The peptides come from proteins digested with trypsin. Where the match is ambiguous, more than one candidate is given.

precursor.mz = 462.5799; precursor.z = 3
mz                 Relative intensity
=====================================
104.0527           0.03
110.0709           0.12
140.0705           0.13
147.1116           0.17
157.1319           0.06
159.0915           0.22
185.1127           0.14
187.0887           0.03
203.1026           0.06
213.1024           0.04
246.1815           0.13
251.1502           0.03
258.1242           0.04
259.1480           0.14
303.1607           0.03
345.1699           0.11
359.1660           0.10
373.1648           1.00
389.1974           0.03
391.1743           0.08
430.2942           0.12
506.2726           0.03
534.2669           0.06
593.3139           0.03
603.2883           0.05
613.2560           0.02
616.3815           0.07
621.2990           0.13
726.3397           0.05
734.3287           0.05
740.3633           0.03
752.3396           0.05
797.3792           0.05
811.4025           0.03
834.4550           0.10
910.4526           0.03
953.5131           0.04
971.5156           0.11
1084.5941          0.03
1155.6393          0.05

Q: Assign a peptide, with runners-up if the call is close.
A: ETALHSMWAIVK
Reliability: 99%

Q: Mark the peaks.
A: 147.1116 is y1 | 246.1815 is y2 | 430.2942 is y4 | 616.3815 is y5 | 834.4550 is y7 | 971.5156 is y8 | 1084.5941 is y9 | 1155.6393 is y10 | 953.5131 is y8-H2O | 534.2669 is b5-H2O | 621.2990 is b6-H2O | 752.3396 is b7-H2O | 203.1026 is a2 | 104.0527 is M immonium | 110.0709 is H immonium | 159.0915 is W immonium

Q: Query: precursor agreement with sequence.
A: The calculated m/z equals 462.5797; accordingly, the error equals +0.4 ppm.

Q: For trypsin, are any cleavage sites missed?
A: None were missed.

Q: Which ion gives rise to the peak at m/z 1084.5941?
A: The peak at m/z 1084.5941 is assigned to y9, which represents the last 9 residues (LHSMWAIVK), charge 1+.